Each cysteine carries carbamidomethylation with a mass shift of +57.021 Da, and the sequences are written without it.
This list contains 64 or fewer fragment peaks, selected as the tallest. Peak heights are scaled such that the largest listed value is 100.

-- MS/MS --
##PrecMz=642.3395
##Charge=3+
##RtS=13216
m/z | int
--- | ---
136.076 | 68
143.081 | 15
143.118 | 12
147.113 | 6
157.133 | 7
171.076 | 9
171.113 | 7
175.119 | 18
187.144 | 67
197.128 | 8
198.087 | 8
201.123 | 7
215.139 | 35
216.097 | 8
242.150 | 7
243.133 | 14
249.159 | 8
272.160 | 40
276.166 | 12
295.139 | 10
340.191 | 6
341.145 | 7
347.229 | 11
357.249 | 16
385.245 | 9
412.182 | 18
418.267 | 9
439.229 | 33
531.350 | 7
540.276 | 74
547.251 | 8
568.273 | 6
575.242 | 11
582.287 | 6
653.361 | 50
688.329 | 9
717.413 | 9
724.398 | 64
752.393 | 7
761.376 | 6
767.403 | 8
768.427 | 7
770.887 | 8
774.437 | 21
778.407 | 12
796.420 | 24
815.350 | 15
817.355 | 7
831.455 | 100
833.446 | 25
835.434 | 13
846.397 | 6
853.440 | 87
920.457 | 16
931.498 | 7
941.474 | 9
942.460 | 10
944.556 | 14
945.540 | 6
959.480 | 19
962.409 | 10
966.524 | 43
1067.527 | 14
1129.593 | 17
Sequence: TLGLPT(+27.99)NAYIEALTYTR
Estimated probability: 0.85
Alternative assignments: anything else, 0.15
Mods: formylation on T6
Calculated monoisotopic mass: 1923.9942 Da
Intensity explained: 67%
Neutral mass: 1923.997 Da
Residues whose order the peaks leave open: T1-L2, P5-A8
Assigned peaks: 136.076 immonium Y, 143.118 internal LG-CO, 171.113 internal LG, 175.119 y1, 187.144 a2, 197.128 b2-H2O, 215.139 b2, 243.133 internal IE, 272.160 b3, 276.166 y2, 341.145 internal PT(+27.99)N, 357.249 a4, 385.245 b4, 412.182 internal PT(+27.99)NA, 439.229 y3, 540.276 y4, 575.242 internal PT(+27.99)NAY, 653.361 y5, 688.329 internal PT(+27.99)NAYI, 724.398 y6, 768.427 a8, 770.887 y13 2+, 778.407 b8-H2O, 796.420 b8, 835.434 y7-H2O, 853.440 y7, 941.474 b9-H2O, 942.460 b9-NH3, 959.480 b9, 966.524 y8, 1129.593 y9

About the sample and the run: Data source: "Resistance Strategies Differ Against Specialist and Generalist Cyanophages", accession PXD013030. Experimental condition: organism: Synechococcus; treatment: cyanophage infection. Proteolysis: trypsin. MS/MS on Q Exactive, fragmentation by HCD.